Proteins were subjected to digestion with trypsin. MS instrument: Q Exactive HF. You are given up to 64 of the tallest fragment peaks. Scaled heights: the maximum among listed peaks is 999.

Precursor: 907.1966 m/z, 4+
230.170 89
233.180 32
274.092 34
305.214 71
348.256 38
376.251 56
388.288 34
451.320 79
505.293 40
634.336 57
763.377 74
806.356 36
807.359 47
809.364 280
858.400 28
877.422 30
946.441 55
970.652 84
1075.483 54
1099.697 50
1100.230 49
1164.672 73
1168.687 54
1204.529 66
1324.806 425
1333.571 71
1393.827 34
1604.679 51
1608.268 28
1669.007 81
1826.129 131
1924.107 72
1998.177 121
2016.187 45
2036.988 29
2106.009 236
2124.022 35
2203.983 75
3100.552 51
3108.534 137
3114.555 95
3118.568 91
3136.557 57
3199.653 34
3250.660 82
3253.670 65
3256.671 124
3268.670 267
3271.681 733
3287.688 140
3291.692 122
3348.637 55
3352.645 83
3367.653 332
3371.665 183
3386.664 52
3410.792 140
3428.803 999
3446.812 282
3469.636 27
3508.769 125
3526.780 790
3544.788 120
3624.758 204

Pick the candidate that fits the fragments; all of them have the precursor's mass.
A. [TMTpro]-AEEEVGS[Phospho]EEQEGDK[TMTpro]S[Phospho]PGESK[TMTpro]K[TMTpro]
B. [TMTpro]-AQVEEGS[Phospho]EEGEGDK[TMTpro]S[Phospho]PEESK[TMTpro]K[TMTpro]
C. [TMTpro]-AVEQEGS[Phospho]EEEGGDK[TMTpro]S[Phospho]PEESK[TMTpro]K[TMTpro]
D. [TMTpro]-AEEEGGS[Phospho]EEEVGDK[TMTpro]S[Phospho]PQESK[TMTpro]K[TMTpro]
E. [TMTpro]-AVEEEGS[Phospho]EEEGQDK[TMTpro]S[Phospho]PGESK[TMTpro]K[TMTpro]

[TMTpro]-AEEEGGS[Phospho]EEEVGDK[TMTpro]S[Phospho]PQESK[TMTpro]K[TMTpro], labeled D.

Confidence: 0.99
Assignments:
| m/z | ion |
|---|---|
| 305.214 | intact tag |
| 348.256 | a1 |
| 376.251 | b1 |
| 451.320 | y1 |
| 505.293 | b2 |
| 634.336 | b3 |
| 763.377 | b4 |
| 877.422 | b6 |
| 946.441 | b7-H3PO4 |
| 970.652 | y3 |
| 1075.483 | b8-H3PO4 |
| 1099.697 | y4 |
| 1204.529 | b9-H3PO4 |
| 1324.806 | y6 |
| 1333.571 | b10-H3PO4 |
| 1393.827 | y7-H3PO4 |
| 1604.679 | b13-H3PO4 |
| 1826.129 | y8-H3PO4 |
| 1924.107 | y8 |
| 1998.177 | y10-H3PO4 |
| 2036.988 | b14-H3PO4 |
| 2203.983 | b15-H3PO4 |